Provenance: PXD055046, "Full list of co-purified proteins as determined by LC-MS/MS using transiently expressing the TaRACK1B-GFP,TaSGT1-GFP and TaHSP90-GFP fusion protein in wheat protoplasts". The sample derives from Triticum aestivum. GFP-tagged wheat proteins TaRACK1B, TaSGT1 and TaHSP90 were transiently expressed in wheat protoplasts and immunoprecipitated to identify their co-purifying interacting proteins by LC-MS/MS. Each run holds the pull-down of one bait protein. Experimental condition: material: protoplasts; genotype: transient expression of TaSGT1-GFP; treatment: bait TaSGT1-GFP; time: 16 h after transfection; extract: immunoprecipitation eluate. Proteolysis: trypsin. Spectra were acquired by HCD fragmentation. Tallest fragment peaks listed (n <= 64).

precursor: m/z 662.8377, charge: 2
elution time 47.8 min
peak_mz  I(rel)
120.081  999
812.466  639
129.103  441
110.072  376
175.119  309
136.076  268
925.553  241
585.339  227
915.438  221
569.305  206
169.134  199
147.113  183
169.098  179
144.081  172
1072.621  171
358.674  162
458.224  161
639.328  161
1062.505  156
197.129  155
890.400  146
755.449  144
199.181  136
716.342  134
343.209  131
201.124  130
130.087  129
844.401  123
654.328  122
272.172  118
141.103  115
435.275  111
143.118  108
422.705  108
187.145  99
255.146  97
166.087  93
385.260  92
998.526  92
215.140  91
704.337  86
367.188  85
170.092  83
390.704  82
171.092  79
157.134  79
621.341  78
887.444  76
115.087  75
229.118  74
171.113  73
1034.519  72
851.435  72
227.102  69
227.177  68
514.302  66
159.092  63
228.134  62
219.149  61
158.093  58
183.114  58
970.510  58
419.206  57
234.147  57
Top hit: RFDLGDADFLR 0.90
Molecular formula: C59H89N17O18; Calculated monoisotopic mass: 1323.6571 Da; Error: +2.8 ppm; Matched intensity: 20%; Backbone bonds with an ion: 4 of 10; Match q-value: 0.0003; Measured neutral mass: 1323.661 Da; Order taken from the database: R1-D3, L4-D6, A7-D8, F9-L10
Fragment assignments: 120.081 is F immonium, 158.093 is y1-NH3, 175.119 is y1, 419.206 is b3, 435.275 is y3, 621.341 is y5, 654.328 is prec-NH3 2+, 704.337 is b6, 890.400 is b8